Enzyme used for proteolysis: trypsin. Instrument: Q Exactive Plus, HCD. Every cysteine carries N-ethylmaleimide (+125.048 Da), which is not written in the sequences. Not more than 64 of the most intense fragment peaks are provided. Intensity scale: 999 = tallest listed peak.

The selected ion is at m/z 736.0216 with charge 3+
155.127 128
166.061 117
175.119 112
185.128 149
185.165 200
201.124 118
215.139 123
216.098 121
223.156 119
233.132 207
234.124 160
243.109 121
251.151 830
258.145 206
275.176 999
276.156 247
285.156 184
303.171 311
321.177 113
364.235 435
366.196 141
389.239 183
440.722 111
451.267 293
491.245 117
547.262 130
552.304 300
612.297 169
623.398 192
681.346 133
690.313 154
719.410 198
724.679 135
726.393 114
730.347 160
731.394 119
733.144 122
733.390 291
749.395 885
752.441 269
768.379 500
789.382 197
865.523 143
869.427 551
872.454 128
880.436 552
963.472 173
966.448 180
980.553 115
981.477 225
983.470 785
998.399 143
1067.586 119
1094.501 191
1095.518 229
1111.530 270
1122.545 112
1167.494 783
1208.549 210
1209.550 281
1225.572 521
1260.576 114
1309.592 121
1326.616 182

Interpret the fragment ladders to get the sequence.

Since the precursor at m/z 736.0216 has charge 3+, its neutral mass is 2205.043 Da.

Beginning at water plus a proton (19.018), read the y ions from the C-terminus:
y2 276.156: +257.138 = a gap, perhaps E + K, or R + T
y3 389.239: +113.083 = L/I
y4 552.304: +163.065 = Y
y5 681.346: +129.042 = E
y6 768.379: +87.033 = S
y7 869.427: +101.048 = T
y8 983.470: +114.043 = N
y9 1111.530: +128.060 = Q
y10 1225.572: +114.042 = N
y11 1326.616: +101.044 = T
From the last y ion up to MH+: 879.43 = an unread stretch

With a proton (1.007) as the starting point, the b ladder from the N-terminus reads:
b2 251.151: +250.144 = a gap, perhaps H + L/I
b3 364.235: +113.084 = L/I
b4 451.267: +87.032 = S
b? 749.395: +298.128 = an unread stretch
b? 880.436: +131.041 = M
b? 981.477: +101.041 = T
b? 1095.518: +114.041 = N

The steps fix [250.144]LS[298.128]MTNQNTSEYL[257.138], where a mass stands for residues that they leave open. L stands for leucine or isoleucine, which have the same mass.

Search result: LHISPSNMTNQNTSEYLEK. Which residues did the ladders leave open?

The gap of 250.144 is LH, calculated 250.143.
The gap of 298.128 is PSN, calculated 298.128.
The gap of 257.138 is EK, calculated 257.138.
Peptide mass: 2205.037 Da (calculated).

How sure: 0.99
Fragment assignments:
749.40	b7
251.15	b2
983.47	y8
880.44	b8
869.43	y7
1225.57	y10
768.38	y6
364.24	b3
552.30	y4
451.27	b4
1209.55	y10-NH3 M+1
1111.53	y9
276.16	y2
1095.52	b10
981.48	b9
1208.55	y10-NH3
258.15	y2-H2O
1094.50	y9-NH3
389.24	y3
1326.62	y11
966.45	y8-NH3
963.47	b9-H2O
612.30	b11 2+
730.35	precursor-NH3 3+
366.20	b7-H2O 2+
681.35	y5
547.26	y9-H2O 2+
216.10	internal TN
243.11	internal NQ
1309.59	y11-NH3
223.16	a2
201.12	internal IS
491.25	b9 2+
440.72	b8 2+